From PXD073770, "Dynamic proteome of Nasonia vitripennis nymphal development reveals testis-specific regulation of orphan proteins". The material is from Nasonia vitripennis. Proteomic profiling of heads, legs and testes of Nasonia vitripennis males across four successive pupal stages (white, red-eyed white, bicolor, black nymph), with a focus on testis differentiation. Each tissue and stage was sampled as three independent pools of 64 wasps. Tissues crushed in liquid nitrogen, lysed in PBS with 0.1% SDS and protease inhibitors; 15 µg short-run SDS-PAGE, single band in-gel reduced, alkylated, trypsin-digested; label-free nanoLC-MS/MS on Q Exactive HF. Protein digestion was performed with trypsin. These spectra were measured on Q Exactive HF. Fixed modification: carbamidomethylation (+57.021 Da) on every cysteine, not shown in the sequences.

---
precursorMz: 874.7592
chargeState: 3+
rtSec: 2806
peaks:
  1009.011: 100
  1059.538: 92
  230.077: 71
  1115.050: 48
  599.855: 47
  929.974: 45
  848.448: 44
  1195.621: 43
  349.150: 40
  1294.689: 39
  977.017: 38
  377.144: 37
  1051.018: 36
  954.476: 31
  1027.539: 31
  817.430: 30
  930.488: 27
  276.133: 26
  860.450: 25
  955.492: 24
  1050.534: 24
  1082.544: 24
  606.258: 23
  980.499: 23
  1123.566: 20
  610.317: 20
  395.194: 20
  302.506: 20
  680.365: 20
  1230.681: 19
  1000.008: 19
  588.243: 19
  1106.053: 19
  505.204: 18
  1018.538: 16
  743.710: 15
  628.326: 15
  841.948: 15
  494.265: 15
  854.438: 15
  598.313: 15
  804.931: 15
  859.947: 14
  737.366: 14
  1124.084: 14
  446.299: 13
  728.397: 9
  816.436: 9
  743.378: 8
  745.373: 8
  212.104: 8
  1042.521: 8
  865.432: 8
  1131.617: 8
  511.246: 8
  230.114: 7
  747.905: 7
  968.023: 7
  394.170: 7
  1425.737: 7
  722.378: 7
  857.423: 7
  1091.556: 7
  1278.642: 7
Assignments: 212.104 is internal QT-H2O; 230.077 is b3; 230.114 is internal QT; 276.133 is internal FQ; 349.150 is a4; 377.144 is b4; 395.194 is y3; 494.265 is y4; 505.204 is b5; 588.243 is b6-H2O; 598.313 is y10(2+); 606.258 is b6; 680.365 is y6; 747.905 is y13(2+); 804.931 is y14(2+); 817.430 is y7; 848.448 is y15(2+); 929.974 is y16(2+); 954.476 is y8; 977.017 is y18-CH4SO(2+); 980.499 is y17(2+); 1000.008 is y18-H2O(2+); 1009.011 is y18(2+); 1018.538 is y9-CH4SO; 1027.539 is y19-CH4SO(2+); 1050.534 is y19-H2O(2+); 1051.018 is y19-NH3(2+); 1059.538 is y19(2+); 1082.544 is y9; 1115.050 is y20-NH3(2+); 1123.566 is y20(2+); 1195.621 is y10; 1294.689 is y11
Possible identities:
* DGGFQTGTYSNTVVLQHHSVVM(+15.99)TK, high, 99%
Mods: oxidation on M22 | Elemental formula: C113H176N32O38S | Calculated monoisotopic mass: 2621.2544 Da | Matched intensity: 71% | Bond coverage: 17 of 23 | Taxon: Nasonia vitripennis